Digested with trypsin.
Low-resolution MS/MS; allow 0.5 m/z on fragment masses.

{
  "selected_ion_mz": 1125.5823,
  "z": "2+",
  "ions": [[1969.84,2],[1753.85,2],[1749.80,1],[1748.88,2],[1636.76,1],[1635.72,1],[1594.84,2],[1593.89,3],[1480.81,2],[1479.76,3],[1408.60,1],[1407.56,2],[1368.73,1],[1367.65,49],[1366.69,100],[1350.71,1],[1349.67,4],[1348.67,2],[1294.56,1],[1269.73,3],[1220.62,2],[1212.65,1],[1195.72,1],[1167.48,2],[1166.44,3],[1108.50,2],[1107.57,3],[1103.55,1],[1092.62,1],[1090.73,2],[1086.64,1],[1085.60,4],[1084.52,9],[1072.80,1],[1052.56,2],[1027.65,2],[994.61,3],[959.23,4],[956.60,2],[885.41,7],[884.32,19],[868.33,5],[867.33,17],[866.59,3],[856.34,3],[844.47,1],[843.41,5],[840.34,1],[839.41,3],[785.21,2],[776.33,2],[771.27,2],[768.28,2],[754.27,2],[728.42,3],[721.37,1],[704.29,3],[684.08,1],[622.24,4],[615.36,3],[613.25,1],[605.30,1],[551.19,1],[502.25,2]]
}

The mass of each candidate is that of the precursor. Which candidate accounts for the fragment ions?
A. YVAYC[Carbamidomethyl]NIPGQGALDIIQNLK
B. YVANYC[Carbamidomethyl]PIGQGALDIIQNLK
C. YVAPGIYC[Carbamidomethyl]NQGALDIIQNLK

YVAYC[Carbamidomethyl]NIPGQGALDIIQNLK, candidate A. How many b and y ions does each candidate match? 23 for A, 19 for B and 15 for C.

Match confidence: 0.99
Peak annotations:
- 502.25: y4
- 615.36: y5
- 728.42: y6
- 843.41: y7
- 956.60: y8
- 1084.52: y10
- 1269.73: y12
- 1366.69: y13
- 1479.76: y14
- 1593.89: y15
- 1753.85: y16
- 959.23: y17²⁺
- 994.61: y18²⁺
- 771.27: b6
- 884.32: b7
- 1166.44: b10
- 1294.56: b12
- 1407.56: b13
- 1635.72: b15
- 1748.88: b16
- 1348.67: y13-H2O
- 1349.67: y13-NH3
- 754.27: b6-NH3
- 867.33: b7-NH3
- 856.34: a7
- 844.47: y7 M+1
- 868.33: b7-NH3 M+1
- 885.41: b7 M+1
- 1085.60: y10 M+1
- 1167.48: b10 M+1
- 1350.71: y13-NH3 M+1
- 1367.65: y13 M+1
- 1408.60: b13 M+1
- 1480.81: y14 M+1
- 1594.84: y15 M+1
- 1636.76: b15 M+1
- 1749.80: b16 M+1